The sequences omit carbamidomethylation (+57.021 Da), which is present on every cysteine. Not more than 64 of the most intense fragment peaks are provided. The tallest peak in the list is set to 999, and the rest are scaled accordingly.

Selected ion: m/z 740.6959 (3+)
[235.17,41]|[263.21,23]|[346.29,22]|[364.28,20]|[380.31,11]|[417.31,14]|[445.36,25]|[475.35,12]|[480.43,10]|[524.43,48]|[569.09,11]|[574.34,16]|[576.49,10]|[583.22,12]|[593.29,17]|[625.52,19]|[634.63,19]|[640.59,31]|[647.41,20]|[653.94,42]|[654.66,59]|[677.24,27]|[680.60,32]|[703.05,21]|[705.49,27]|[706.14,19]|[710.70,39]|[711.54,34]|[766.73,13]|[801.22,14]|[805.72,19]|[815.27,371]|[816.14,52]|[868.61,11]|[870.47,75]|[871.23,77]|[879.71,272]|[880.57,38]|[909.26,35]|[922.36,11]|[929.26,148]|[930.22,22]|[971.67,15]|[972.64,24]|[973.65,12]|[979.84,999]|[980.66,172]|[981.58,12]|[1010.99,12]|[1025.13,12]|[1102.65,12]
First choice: YVTVQPYTSQ[Deamidated]SKDEIGFEK, 0.75; or YVTVQ[Deamidated]PYTSQSKDEIGFEK, 0.10
Positional isomers that this scan does not fully resolve.
From protein: SH3 and PX domain-containing protein 2A (SH3PXD2A, Q5TCZ1); Residues: 271-289; Protein's organism: Homo sapiens; Precursor neutral mass: 2219.066 Da
Peak labels, assuming the first:
235.17,a2+
263.21,b2+
346.29,b3-H2O+
445.36,b4-H2O+
705.49,y6-NH3+
815.27,y14++
870.47,y15-H2O++
879.71,y15++
929.26,y16++
979.84,y17++

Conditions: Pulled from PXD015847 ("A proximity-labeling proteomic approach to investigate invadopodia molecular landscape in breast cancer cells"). The sample analysed here came from Homo sapiens. The sample: strain: MDA-MB-231; material: cells; extract: avidin pulldown of biotinylated proteins. For digestion, trypsin was used. MS/MS acquired on LTQ Orbitrap Velos. The fragment scans are low resolution (about ±0.5 m/z).